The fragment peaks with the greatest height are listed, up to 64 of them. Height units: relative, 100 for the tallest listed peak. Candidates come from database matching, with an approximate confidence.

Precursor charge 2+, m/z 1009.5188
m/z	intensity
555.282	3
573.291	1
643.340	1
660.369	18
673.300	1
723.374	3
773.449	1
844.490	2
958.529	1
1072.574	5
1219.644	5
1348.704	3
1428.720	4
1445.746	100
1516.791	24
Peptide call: TAESLAPEFNNAIPSSLTR
Certainty: very strong, 99%
Mods: none
Calculated mass: 2017.0116 Da
Precursor mass error: +5.7 ppm
Matched intensity: 100%
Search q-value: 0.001
Observed mass: 2017.023 Da
Termini: one end was not made by the enzyme
Order not fixed by the main ion series: T1-L5, P14-R19
Peak assignments:
y6+: 660.37
y7+: 773.45
y8+: 844.49
y9+: 958.53
y10+: 1072.57
y11+: 1219.64
y12+: 1348.70
y13+: 1445.75
y13++: 723.37
y14+: 1516.79
b6+: 573.29
y6-NH3+: 643.34
y13-NH3+: 1428.72
b6-H2O+: 555.28
int. PEFNNA: 673.30

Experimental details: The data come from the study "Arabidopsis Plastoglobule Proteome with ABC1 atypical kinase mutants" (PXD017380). Source organism: Arabidopsis thaliana. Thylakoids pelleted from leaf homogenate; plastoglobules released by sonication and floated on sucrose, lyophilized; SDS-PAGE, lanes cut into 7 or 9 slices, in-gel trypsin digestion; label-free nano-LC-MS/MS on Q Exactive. The sample: strain: Col-0; time: 2.5 weeks growth; medium: soil, 16 hour photoperiod. Protease for the digest: trypsin. For these measurements the instrument was Q Exactive.